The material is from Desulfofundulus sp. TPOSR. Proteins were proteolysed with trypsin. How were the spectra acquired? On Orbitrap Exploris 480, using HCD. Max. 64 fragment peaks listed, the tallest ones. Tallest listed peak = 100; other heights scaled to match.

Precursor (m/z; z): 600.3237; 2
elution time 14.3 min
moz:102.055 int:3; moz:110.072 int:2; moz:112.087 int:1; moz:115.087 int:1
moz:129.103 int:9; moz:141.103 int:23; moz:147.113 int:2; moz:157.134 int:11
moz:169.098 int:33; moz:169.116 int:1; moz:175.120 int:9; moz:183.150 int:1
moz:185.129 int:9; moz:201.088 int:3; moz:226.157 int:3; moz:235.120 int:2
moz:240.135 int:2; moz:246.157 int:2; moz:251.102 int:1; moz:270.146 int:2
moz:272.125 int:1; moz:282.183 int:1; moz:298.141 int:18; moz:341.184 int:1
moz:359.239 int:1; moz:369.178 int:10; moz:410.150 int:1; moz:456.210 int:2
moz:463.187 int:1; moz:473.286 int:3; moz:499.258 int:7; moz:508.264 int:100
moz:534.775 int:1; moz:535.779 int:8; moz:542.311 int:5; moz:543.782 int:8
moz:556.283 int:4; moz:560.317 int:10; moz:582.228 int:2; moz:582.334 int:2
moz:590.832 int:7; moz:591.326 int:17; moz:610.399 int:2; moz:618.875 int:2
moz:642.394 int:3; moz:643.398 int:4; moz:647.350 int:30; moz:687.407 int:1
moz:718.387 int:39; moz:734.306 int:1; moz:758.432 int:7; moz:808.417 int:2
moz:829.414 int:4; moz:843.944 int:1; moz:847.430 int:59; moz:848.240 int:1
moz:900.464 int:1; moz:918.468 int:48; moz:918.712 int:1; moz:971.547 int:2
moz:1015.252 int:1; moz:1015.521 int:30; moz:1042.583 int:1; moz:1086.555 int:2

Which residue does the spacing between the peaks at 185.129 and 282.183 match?
The difference is 97.054, which corresponds to proline (P), residue mass 97.053.

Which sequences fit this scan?
IAPAEASSNLAR - 99%

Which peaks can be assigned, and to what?
y10++ = 508.264; y8 = 847.430; y9 = 918.468; y7 = 718.387; internal-AP = 169.098; y10 = 1015.521; y6 = 647.350; internal-AP-CO = 141.103; internal-PAE = 298.141; a2 = 157.134; y5 = 560.317; internal-APAE = 369.178; y1 = 175.120; b2 = 185.129; y11++ = 543.782; y10-H2O++ = 499.258; y5-H2O = 542.311; y8-H2O = 829.414; internal-AE = 201.088; y4 = 473.286; Imm-E = 102.055; y2 = 246.157; y11 = 1086.555; internal-PAEAS = 456.210; internal-APA = 240.135; y3 = 359.239; y9-H2O = 900.464; Imm-R-NH3 = 112.087; y11-H2O++ = 534.775; internal-AEA = 272.125; b3 = 282.183

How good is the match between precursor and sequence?
Compared with the calculated m/z (600.3226), the error amounts to +1.9 ppm.